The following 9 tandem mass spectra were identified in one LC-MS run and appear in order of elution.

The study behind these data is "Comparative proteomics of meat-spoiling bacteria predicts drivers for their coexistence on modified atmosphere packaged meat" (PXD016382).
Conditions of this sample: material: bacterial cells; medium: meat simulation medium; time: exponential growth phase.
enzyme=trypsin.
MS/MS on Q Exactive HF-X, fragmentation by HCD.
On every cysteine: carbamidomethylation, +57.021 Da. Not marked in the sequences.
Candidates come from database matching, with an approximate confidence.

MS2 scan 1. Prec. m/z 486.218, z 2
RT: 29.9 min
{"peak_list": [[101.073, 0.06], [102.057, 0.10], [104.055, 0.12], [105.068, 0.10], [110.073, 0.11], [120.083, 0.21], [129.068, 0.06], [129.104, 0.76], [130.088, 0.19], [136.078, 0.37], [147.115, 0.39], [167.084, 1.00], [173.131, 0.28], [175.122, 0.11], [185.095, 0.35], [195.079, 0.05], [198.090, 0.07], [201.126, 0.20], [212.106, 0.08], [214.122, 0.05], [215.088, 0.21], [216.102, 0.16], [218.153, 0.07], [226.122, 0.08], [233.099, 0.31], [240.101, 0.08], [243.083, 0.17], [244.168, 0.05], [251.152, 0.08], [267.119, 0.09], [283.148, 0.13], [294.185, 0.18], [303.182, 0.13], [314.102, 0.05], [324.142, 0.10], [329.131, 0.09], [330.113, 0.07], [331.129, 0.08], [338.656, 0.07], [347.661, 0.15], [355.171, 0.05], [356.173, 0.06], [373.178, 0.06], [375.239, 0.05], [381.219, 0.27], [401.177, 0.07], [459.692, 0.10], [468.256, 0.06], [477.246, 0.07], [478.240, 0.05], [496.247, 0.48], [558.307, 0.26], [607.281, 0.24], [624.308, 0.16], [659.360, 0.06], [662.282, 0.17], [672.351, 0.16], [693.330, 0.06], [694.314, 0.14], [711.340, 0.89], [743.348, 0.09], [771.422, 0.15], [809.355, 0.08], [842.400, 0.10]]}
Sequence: EMSQDSFK (99%)
PTMs: none | Chemical formula: C40H62N10O16S | Theoretical neutral mass: 970.4066 Da
Peak identities: 711.340 y(6) | 129.104 y(1)-H2O | 496.247 y(4) | 147.115 y(1) | 233.099 a(2) | 381.219 y(3) | 607.281 y(5)-NH3 | 120.083 F immonium | 130.088 y(1)-NH3 | 294.185 y(2) | 243.083 b(2)-H2O | 624.308 y(5) | 347.661 y(6)-NH3(2+) | 694.314 y(6)-NH3 | 104.055 M immonium | 102.057 a(1) | 331.129 internal SQD | 330.113 b(3)-H2O | 101.073 Q immonium | 356.173 y(6)(2+) | 693.330 y(6)-H2O | 478.240 y(4)-H2O

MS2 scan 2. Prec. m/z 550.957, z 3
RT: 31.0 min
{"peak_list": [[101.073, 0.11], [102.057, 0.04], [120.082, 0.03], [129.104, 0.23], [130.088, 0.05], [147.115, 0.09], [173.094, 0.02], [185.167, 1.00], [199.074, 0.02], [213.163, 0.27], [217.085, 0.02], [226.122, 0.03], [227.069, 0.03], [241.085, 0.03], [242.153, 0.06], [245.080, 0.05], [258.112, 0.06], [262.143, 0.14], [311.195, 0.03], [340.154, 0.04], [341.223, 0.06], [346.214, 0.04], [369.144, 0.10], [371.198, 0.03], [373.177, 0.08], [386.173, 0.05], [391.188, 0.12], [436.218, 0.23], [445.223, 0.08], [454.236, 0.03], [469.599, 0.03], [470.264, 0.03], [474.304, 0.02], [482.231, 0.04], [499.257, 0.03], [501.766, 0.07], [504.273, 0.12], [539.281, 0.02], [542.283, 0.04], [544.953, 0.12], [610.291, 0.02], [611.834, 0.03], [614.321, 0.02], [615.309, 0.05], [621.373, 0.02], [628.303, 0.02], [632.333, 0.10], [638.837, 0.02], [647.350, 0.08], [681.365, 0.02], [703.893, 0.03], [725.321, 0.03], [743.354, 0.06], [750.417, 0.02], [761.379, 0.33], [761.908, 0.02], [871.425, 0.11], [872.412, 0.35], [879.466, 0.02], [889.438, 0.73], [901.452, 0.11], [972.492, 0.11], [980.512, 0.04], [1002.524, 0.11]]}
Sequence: EDLANKTEEFKGAAK (90%)
PTMs: none | Chemical formula: C71H115N19O26 | Theoretical neutral mass: 1649.8261 Da
Peak identities: 129.104 y(1)-H2O | 544.953 precursor-H2O(3+) | 901.452 b(8) | 147.115 y(1) | 647.350 y(12)(2+) | 245.080 b(2) | 130.088 y(1)-NH3 | 346.214 y(4) | 980.512 y(9) | 102.057 a(1) | 340.154 b(3)-H2O | 469.599 y(13)(3+) | 611.834 y(11)(2+) | 311.195 y(6)(2+) | 120.082 F immonium | 227.069 b(2)-H2O | 703.893 y(13)(2+) | 638.837 y(12)-NH3(2+) | 621.373 y(6) | 879.466 y(8) | 217.085 a(2) | 474.304 y(5) | 750.417 y(7)

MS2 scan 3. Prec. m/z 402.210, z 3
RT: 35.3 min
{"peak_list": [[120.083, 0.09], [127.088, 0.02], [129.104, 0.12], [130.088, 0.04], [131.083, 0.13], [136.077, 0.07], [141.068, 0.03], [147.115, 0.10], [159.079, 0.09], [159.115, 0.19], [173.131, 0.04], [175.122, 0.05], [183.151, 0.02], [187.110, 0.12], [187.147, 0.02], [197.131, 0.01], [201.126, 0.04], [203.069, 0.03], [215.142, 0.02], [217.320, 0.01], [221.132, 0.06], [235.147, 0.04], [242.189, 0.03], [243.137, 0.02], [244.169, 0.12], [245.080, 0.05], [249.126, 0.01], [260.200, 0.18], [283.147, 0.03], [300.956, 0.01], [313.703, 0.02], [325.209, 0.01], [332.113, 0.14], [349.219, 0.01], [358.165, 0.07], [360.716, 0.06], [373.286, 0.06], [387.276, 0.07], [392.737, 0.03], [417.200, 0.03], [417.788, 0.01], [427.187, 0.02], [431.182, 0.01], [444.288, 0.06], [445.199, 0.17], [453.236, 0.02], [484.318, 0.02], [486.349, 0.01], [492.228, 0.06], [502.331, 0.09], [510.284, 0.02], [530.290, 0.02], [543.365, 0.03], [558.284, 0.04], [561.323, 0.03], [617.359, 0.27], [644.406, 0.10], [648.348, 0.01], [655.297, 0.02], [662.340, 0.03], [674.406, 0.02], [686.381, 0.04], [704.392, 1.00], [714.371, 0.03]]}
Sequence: ADIDKNMLER (90%)
PTMs: none | Chemical formula: C49H85N15O18S | Theoretical neutral mass: 1203.5918 Da
Peak identities: 159.079 a(2) | 175.122 y(1) | 558.284 y(9)-H2O(2+) | 662.340 y(5) | 453.236 y(7)(2+)

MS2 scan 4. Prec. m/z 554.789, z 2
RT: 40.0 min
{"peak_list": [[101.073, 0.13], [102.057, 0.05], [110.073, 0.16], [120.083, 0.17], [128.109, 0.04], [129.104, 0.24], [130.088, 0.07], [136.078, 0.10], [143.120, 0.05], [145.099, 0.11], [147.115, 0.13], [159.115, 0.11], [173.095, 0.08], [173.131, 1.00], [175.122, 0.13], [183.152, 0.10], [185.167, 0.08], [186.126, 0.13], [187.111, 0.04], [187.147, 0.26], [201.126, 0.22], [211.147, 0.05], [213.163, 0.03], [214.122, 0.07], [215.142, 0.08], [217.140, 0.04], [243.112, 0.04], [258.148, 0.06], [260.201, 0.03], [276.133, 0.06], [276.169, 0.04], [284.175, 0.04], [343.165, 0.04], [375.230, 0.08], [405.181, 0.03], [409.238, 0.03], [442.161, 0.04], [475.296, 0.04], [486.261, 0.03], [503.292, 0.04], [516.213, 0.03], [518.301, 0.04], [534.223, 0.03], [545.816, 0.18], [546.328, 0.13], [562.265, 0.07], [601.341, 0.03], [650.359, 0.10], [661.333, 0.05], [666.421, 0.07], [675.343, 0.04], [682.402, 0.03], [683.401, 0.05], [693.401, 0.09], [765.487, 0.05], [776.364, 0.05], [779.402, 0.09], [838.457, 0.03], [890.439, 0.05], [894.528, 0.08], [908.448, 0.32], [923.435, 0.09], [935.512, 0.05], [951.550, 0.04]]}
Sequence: SIEEFQVEK (99%)
PTMs: none | Chemical formula: C49H77N11O18 | Theoretical neutral mass: 1107.5448 Da
Peak identities: 173.131 a(2) | 908.448 y(7) | 129.104 y(1)-H2O | 201.126 b(2) | 120.083 F immonium | 101.073 Q immonium | 147.115 y(1) | 650.359 y(5) | 779.402 y(6) | 375.230 y(3) | 130.088 y(1)-NH3 | 258.148 y(2)-H2O | 890.439 y(7)-H2O | 102.057 E immonium | 503.292 y(4) | 534.223 internal EEFQ | 486.261 y(4)-NH3 | 405.181 internal EFQ

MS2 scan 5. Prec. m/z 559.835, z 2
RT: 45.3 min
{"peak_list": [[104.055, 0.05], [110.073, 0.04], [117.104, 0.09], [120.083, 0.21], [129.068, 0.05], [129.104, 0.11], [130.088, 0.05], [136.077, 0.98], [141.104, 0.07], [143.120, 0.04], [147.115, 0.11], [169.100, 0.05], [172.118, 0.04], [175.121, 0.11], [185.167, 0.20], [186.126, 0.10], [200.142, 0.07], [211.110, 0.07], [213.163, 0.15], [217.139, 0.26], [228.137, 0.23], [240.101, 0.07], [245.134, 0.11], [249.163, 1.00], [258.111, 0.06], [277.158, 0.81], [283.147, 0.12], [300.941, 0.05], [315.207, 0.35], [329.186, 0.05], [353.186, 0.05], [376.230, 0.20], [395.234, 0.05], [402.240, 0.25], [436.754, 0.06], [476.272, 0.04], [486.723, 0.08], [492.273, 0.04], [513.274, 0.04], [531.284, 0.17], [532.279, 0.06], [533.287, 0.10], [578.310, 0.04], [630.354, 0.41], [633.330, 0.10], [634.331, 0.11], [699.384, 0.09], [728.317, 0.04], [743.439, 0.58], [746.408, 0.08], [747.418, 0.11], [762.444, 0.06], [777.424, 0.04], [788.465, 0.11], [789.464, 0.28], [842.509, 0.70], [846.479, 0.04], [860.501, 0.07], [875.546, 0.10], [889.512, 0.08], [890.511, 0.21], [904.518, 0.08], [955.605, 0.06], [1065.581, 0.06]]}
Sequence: YLVIVESPAK (99%)
PTMs: none | Chemical formula: C53H87N11O15 | Theoretical neutral mass: 1117.6383 Da
Peak identities: 249.163 a(2) | 136.077 Y immonium | 277.158 b(2) | 842.509 y(8) | 743.439 y(7) | 630.354 y(6) | 315.207 y(3) | 402.240 y(4) | 185.167 internal LV-CO | 376.230 b(3) | 531.284 y(5) | 213.163 internal LV | 129.104 y(1)-H2O | 147.115 y(1) | 200.142 y(2)-H2O | 141.104 internal PA-CO | 130.088 y(1)-NH3 | 169.100 internal PA | 513.274 y(5)-H2O

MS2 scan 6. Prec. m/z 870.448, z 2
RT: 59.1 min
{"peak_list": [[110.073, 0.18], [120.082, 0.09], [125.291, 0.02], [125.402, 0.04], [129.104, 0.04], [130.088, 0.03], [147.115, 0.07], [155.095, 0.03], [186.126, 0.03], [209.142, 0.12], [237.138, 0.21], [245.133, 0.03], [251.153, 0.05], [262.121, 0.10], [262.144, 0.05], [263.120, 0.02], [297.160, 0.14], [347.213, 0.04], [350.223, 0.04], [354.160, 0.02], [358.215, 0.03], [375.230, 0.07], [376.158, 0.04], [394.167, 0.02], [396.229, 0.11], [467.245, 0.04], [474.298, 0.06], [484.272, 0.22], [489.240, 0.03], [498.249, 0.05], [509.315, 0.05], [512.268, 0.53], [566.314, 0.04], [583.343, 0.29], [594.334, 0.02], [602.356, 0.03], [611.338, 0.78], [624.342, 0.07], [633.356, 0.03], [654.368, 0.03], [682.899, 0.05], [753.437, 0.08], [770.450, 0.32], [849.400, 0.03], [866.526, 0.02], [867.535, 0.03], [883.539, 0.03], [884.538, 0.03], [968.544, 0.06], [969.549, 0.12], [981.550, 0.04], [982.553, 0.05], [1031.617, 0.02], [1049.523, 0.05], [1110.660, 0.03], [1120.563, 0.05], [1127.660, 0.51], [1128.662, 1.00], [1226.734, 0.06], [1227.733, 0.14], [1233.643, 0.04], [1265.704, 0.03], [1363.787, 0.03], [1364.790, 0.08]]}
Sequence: EYTILASLEAATSDQK (85%); alternatively another sequence or form (15%)
PTMs: none | Chemical formula: C75H122N18O29 | Theoretical neutral mass: 1738.8625 Da
Peak identities: 147.115 y(1) | 1120.563 y(11) | 1049.523 y(10) | 376.158 b(3)-H2O | 1233.643 y(12) | 129.104 y(1)-H2O | 489.240 b(4)-H2O | 130.088 y(1)-NH3 | 849.400 y(8) | 394.167 b(3)
Further peaks fit a co-eluting peptide: GGFIHVPFIPAQVLDK (2+, m/z 869.50): 262.121 b(3) | 262.144 y(2) | 375.230 y(3) | 474.298 y(4) | 512.268 b(5) | 602.356 y(5) | 611.338 b(6) | 770.450 y(7) | 883.539 y(8) | 968.544 b(9) | 1127.660 y(10) | 1226.734 y(11) | 1363.787 y(12)

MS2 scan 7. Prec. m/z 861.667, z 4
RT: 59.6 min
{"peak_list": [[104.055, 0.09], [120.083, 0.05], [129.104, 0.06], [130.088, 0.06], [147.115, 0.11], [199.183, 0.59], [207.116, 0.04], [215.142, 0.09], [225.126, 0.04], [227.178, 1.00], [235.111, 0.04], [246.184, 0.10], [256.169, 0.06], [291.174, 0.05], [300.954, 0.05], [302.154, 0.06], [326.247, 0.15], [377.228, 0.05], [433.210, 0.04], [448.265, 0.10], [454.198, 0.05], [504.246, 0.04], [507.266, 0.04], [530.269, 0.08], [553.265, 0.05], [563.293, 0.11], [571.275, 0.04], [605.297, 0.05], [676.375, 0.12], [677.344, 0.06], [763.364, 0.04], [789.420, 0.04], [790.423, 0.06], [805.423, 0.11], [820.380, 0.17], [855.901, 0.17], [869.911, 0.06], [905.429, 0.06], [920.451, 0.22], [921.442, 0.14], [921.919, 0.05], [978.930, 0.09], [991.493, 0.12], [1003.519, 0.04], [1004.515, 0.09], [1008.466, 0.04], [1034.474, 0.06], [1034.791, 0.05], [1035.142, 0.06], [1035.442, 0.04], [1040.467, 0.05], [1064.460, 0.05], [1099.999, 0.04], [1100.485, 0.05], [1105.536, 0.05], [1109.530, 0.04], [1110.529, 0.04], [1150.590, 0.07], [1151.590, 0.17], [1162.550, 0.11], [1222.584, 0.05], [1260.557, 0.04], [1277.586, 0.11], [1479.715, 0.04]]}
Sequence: IIVPGFIDIHSHGGYGWDAMDGNADEIDAMVK (90%)
PTMs: none | Chemical formula: C153H227N39O48S2 | Theoretical neutral mass: 3442.5962 Da
Peak identities: 227.178 b(2) | 199.183 a(2) | 920.451 y(8) | 326.247 b(3) | 676.375 y(6) | 991.493 y(9) | 147.115 y(1) | 1162.550 y(11) | 563.293 y(5) | 1277.586 y(12) | 805.423 y(7) | 246.184 y(2) | 448.265 y(4) | 104.055 M immonium | 530.269 internal PGFID | 129.104 y(1)-H2O | 302.154 internal PGF | 130.088 y(1)-NH3 | 1105.536 y(10) | 553.265 y(10)(2+) | 120.083 F immonium | 377.228 y(3) | 1260.557 y(12)-NH3

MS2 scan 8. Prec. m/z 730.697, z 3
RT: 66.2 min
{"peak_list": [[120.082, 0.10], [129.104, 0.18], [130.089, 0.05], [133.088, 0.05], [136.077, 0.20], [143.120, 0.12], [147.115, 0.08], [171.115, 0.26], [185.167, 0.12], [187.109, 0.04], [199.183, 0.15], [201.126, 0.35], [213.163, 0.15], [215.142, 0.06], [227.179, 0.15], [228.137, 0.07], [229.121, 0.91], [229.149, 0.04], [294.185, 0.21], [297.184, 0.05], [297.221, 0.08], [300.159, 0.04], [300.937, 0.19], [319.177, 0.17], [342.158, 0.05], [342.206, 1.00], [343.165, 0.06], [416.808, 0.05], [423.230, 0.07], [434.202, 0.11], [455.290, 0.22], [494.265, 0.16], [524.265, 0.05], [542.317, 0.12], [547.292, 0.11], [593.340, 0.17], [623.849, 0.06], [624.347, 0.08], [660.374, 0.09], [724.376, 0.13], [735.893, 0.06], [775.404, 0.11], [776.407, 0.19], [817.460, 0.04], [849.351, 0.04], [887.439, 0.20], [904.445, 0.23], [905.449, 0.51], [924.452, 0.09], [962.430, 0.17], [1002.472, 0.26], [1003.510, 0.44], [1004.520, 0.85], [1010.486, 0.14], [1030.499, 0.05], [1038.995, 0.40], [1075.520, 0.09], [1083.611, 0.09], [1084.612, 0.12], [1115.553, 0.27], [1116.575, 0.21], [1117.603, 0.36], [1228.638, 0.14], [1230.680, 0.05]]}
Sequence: LGGDDFDNKIIDYMVAEFK (99%)
PTMs: none | Chemical formula: C99H148N22O32S | Theoretical neutral mass: 2189.0351 Da
Peak identities: 1038.995 y(18)(2+) | 1115.553 y(9) | 1002.472 y(8) | 171.115 b(2) | 294.185 y(2) | 887.439 y(7) | 136.077 Y immonium | 129.104 y(1)-H2O | 962.430 b(9) | 593.340 y(5) | 494.265 y(4) | 1010.486 y(17)(2+) | 1228.638 y(10) | 724.376 y(6) | 143.120 a(2) | 120.082 F immonium | 1075.520 b(10) | 924.452 y(15)(2+) | 147.115 y(1) | 228.137 b(3) | 423.230 y(3) | 343.165 b(4) | 735.893 y(12)(2+) | 130.089 y(1)-NH3 | 300.159 internal VAE
Further peaks fit a co-eluting peptide: DILIVEDIIDSGR (2+, m/z 729.40): 229.121 b(2) | 319.177 y(3) | 342.206 b(3) | 434.202 y(4) | 455.290 b(4) | 547.292 y(5) | 660.374 y(6) | 775.404 y(7) | 904.445 y(8) | 1003.510 y(9)

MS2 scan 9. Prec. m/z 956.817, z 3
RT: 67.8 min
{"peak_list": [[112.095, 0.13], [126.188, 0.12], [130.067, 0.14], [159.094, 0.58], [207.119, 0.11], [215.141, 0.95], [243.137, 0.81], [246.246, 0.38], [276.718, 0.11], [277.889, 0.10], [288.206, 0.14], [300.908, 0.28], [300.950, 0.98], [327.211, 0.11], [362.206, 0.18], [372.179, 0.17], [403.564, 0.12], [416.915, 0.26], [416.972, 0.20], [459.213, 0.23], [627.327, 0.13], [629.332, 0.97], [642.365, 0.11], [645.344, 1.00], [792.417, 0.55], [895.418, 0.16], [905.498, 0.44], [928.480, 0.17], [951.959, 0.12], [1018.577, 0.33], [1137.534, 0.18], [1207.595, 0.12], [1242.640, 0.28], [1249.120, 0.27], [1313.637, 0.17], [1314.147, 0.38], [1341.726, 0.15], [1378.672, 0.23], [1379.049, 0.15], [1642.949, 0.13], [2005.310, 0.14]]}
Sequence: IEESDMYLRPDLDSWLIFPWGTGK (90%)
PTMs: none | Chemical formula: C133H194N30O39S | Theoretical neutral mass: 2867.3840 Da
Peak identities: 645.344 y(6) | 215.141 a(2) | 243.137 b(2) | 159.094 W immonium | 792.417 y(7) | 905.498 y(8) | 1314.147 y(22)(2+)+i | 1018.577 y(9) | 1249.120 y(21)(2+) | 459.213 b(4) | 362.206 y(4) | 1137.534 b(9) | 372.179 b(3) | 1313.637 y(22)(2+) | 627.327 y(6)-H2O